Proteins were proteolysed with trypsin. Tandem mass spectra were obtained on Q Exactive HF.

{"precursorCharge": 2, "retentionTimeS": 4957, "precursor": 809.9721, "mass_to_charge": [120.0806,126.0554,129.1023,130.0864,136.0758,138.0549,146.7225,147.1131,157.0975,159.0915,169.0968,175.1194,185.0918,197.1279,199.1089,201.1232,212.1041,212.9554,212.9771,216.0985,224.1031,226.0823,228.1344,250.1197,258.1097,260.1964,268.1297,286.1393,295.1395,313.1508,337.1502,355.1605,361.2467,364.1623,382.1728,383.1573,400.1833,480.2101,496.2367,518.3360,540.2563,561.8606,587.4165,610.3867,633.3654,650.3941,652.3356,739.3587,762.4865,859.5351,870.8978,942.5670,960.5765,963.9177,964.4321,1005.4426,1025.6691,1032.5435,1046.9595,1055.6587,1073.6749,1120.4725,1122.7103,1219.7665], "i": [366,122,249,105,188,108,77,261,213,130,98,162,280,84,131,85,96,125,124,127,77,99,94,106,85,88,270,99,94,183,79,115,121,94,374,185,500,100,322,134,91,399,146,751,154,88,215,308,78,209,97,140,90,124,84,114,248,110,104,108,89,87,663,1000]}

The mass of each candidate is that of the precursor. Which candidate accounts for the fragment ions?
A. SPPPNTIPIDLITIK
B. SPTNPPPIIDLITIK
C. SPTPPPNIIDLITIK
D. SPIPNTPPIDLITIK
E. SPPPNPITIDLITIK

The peptide is SPTNPPPIIDLITIK (B). b and y ion matches: 7 for A, 13 for B, 7 for C, 6 for D and 6 for E.

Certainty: high
Assignments: 1219.77 y_11; 610.39 y_11^2; 1122.71 y_10; 400.18 b_4; 561.86 y_10^2; 382.17 b_4-H2O; 185.09 b_2; 268.13 b_3-H2O; 147.11 y_1; 129.10 y_1-H2O; 1025.67 y_9; 157.10 a_2; 383.16 b_4-NH3; 313.15 int PTN; 633.37 int PPPIID; 587.42 y_5; 518.34 int PPPII; 199.11 int PT; 216.10 int TN; 361.25 y_3; 1032.54 b_10; 130.09 y_1-NH3; 480.21 b_5-NH3; 286.14 b_3; 212.10 int NP; 295.14 int PTN-H2O; 260.20 y_2